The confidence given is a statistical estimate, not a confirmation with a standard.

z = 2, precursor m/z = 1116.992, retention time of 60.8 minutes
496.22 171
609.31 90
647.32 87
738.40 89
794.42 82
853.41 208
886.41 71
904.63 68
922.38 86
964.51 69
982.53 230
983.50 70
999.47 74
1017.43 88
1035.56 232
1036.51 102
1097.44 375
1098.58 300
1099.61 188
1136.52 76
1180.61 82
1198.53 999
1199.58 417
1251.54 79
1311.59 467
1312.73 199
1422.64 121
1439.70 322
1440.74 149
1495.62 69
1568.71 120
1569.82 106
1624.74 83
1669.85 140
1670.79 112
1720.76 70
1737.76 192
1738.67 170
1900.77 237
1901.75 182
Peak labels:
- 496.22: y4
- 609.31: y5 +L
- 738.40: y6 +E
- 853.41: y7 +D
- 982.53: y8 +E
- 1097.44: y9 +D
- 1198.53: y10 +T
- 1311.59: y11 +I
- 1439.70: y12 +Q
- 1568.71: y13 +E
- 1669.85: y14 +T
- 794.42: b7
- 922.38: b8 +Q
- 1035.56: b9 +I
- 1136.52: b10 +T
- 1251.54: b11 +D
- 1495.62: b13 +ED
- 1624.74: b14 +E
- 1737.76: b15 +L
- 1900.77: b16 +Y
- 964.51: y8-H2O
- 1180.61: y10-H2O
- 1422.64: y12-NH3
- 1017.43: b9-H2O
- 1720.76: b15-NH3
- 647.32: b6-H2O or y11-H2O 2+
- 983.50: y8 isotope
- 1036.51: b9 isotope
- 1098.58: y9 isotope
- 1199.58: y10 isotope
- 1312.73: y11 isotope
- 1440.74: y12 isotope
- 1569.82: y13 isotope
- 1670.79: y14 isotope
- 1738.67: b15 isotope
- 1901.75: b16 isotope
Candidate sequences: {"AEDFTTEQITDEDELYTGR": "99%"}
Mods: none; Monoisotopic mass: 2231.9706 Da; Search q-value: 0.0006; Neutral mass: 2231.969 Da

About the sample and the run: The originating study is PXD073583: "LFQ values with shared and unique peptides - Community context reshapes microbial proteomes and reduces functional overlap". Synthetic consortia of gut-derived bacteria were grown as single cultures, pairwise cultures and four-member communities in YCFA medium with wheat straw fiber or fructose as the carbon source. Proteomes of cell pellets and supernatants were profiled to test how community partners, versus carbon source, shape each species' protein abundance and functional overlap. Cell pellets sonicated, proteins separated by SDS-PAGE with in-gel digestion, or S-Trap plus basic pH reversed-phase fractionation for pairwise pellets; supernatants enriched with StrataClean beads then gel. C18 nanoLC, CID data-dependent MS/MS on LTQ Orbitrap, Velos Pro or Elite. Conditions of this sample: medium: YCFA medium. The proteins were cleaved with trypsin. MS2 fragmentation method: CID. The fragment scans are low resolution (about ±0.5 m/z).